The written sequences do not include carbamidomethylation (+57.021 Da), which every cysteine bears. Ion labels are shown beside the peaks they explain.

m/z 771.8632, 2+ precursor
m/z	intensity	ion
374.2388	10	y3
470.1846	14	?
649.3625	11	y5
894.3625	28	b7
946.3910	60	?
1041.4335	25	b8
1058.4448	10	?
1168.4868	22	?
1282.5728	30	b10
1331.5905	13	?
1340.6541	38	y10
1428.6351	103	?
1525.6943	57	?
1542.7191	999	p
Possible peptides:
1) SDYNREEFQLNK (confidence 90%)
Mods: none; Taxon: Mus musculus; Order taken from the database: S1-D2, Y3-E7, N11-K12

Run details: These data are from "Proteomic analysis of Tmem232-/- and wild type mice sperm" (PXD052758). Organism: Mus musculus. The sample: material: sperm from caudal epididymis; time: 8 weeks old; multiplexed genotypes: Tmem232 knockout and wild type. Proteolytic enzyme: trypsin. For these measurements the instrument was timsTOF Pro. Peaks come from MaxQuant's processed lists, in which most multiply charged fragments are given as 1+.